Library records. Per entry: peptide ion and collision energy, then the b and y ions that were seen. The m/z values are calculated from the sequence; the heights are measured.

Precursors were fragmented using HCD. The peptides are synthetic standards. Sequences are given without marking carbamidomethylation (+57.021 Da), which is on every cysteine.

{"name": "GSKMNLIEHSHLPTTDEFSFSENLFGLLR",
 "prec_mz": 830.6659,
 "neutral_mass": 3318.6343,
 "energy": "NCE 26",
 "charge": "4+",
 "Mz": [175.119,288.203,401.287,458.309,587.958,605.377,617.803,630.972,674.346,679.995,709.005,718.461,773.396,787.039,823.920,832.504,859.419,868.067,873.450,881.433,905.762,945.954,961.547,1010.509,1019.489,1043.528,1048.579,1063.005,1097.541,1136.539,1195.647,1244.576,1282.679,1347.684],
 "intensity": [336,242,97,652,92,999,74,174,227,64,105,208,150,44,46,401,46,54,63,185,56,363,321,105,264,108,421,233,55,137,129,64,107,100],
 "ion": ["y1","y2","y3","y4","b16³⁺","y5","b11²⁺","b17³⁺","b12²⁺","b18³⁺","b19³⁺","y6","b14²⁺","b21³⁺","b15²⁺","y7","y22³⁺","b23³⁺","b8","b16²⁺","b24³⁺","b17²⁺","y8","b9","b18²⁺","y18²⁺","y9","b19²⁺","b10","b20²⁺","y10","b22²⁺","y11","b12"]}

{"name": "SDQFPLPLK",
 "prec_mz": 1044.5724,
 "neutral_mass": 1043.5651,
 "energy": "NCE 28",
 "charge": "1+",
 "Mz": [147.113,260.197,331.125,357.250,470.334,478.193,567.386,575.246,688.330,714.455,785.383,842.513,898.467],
 "intensity": [63,53,249,999,27,274,925,248,172,155,35,199,82],
 "ion": ["y1","y2","b3","y3","y4","b4","y5","b5","b6","y6","b7","y7","b8"]}

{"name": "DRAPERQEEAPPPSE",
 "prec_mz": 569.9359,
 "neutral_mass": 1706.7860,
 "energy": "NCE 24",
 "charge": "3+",
 "Mz": [148.060,235.092,332.145,429.198,491.739,526.251,556.260,570.270,591.779,597.288,640.305,688.831,780.874],
 "intensity": [135,2,48,61,5,98,63,67,999,5,229,91,218],
 "ion": ["y1","y2","y3","y4","b8²⁺","y5","b9²⁺","y10²⁺","b10²⁺","y6","b11²⁺","b12²⁺","b14²⁺"]}

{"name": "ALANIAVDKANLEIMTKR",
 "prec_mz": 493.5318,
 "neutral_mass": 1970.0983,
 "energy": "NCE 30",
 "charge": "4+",
 "Mz": [175.119,185.128,256.166,268.155,303.214,324.697,370.208,389.218,404.262,445.760,473.266,496.945,502.781,534.640,535.302,538.300,572.654,596.333,602.348,648.386,659.861,709.395,744.914,777.429,801.456,858.477,890.513,1004.556,1075.593],
 "intensity": [428,578,96,35,29,114,127,50,101,41,106,191,32,171,334,79,133,663,191,282,292,449,999,106,278,54,45,46,56],
 "ion": ["y1","b2","b3","y4²⁺","y2","y5²⁺","b4","y6²⁺","y3","y7²⁺","y12³⁺","y13³⁺","y8²⁺","y14³⁺","y4","y9²⁺","y15³⁺","y16³⁺","y10²⁺","y5","y11²⁺","y12²⁺","y13²⁺","y6","y14²⁺","y15²⁺","y7","y8","y9"]}

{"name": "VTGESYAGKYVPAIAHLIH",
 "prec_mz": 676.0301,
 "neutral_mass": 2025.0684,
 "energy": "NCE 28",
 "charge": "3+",
 "Mz": [156.077,201.123,258.145,260.156,269.161,295.674,352.216,382.245,387.187,387.735,436.261,447.222,485.795,519.304,528.753,590.341,659.885,695.404,703.425,708.320,774.462,776.935,820.451,822.923,871.515,879.465,884.973,893.436,913.483,936.007,964.007,970.583,1056.500,1133.647,1155.568,1318.763],
 "intensity": [999,456,21,36,120,33,57,83,81,24,939,28,43,195,125,227,95,93,150,41,112,106,218,48,942,70,49,128,639,98,317,49,379,91,253,28],
 "ion": ["y1","b2","b3","y4²⁺","y2","y5²⁺","y6²⁺","y3","b4","y7²⁺","y8²⁺","b9²⁺","y9²⁺","y4","b10²⁺","y5","y12²⁺","y13²⁺","y6","b7","y7","y14²⁺","y15²⁺","b16²⁺","y8","b17²⁺","y16²⁺","b9","y17²⁺","b18²⁺","y18²⁺","y9","b10","y10","b11","y12"]}

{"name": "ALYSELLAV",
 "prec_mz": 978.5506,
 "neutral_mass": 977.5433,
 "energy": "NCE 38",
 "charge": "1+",
 "Mz": [118.086,185.128,189.123,302.207,348.192,435.224,564.266,677.350],
 "intensity": [15,999,73,28,443,191,274,61],
 "ion": ["y1","b2","y2","y3","b3","b4","b5","b6"]}

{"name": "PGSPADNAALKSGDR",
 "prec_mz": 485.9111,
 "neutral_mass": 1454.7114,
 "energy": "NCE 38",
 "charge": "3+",
 "Mz": [155.081,175.119,242.114,347.167,434.199,466.251,523.765,525.230,559.283,562.294,607.810,639.273,651.326,675.378,746.416,817.453,931.496,1046.522,1117.560],
 "intensity": [926,628,433,180,999,155,197,220,239,852,797,162,153,623,770,187,215,357,199],
 "ion": ["b2","y1","b3","y3","y4","y9²⁺","y10²⁺","b6","y11²⁺","y5","y12²⁺","b7","y13²⁺","y6","y7","y8","y9","y10","y11"]}

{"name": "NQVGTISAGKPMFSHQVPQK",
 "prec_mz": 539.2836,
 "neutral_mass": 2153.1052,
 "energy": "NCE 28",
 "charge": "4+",
 "Mz": [147.113,243.109,342.177,368.709,372.224,400.206,412.225,471.293,485.591,485.759,514.601,552.296,585.979,599.805,604.986,638.008,692.364,727.882,736.410,771.398,771.400,823.442,827.940,906.975,1198.604],
 "intensity": [135,488,102,26,288,29,64,26,25,19,279,175,109,260,999,326,234,220,58,776,776,59,173,91,101],
 "ion": ["y1","b2","b3","y6²⁺","y3","y10³⁺","y7²⁺","y4","y13³⁺","y8²⁺","y14³⁺","y15³⁺","y16³⁺","y10²⁺","y17³⁺","y18³⁺","y12²⁺","y13²⁺","y6","y14²⁺","b8","y7","y15²⁺","y17²⁺","y10"]}

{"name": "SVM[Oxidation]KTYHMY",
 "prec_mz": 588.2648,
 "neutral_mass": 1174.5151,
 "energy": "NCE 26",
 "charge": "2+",
 "Mz": [182.081,187.108,313.122,334.143,432.208,450.181,495.215,497.728,714.292,842.387,863.408,989.422],
 "intensity": [391,383,504,158,866,225,999,724,314,393,697,702],
 "ion": ["y1","b2","y2","b3","b7²⁺","y3","y7²⁺","b8²⁺","y5","y6","b7","y7"]}

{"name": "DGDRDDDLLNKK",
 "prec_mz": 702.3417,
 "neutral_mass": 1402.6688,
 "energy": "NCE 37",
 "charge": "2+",
 "Mz": [147.113,173.056,275.208,389.251,395.136,444.184,451.678,558.804,559.211,615.419,644.828,674.238,730.446,789.265,902.349,1015.433,1129.476,1257.571],
 "intensity": [213,14,288,146,41,56,26,31,91,90,164,370,40,999,613,420,340,105],
 "ion": ["y1","b2","y2","y3","b7²⁺","b4","b8²⁺","y9²⁺","b5","y5","y11²⁺","b6","y6","b7","b8","b9","b10","b11"]}

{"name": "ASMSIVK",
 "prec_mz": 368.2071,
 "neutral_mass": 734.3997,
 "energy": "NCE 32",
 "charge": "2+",
 "Mz": [147.113,159.076,246.181,359.265,446.297,577.338,664.370],
 "intensity": [671,381,999,182,739,587,685],
 "ion": ["y1","b2","y2","y3","y4","y5","y6"]}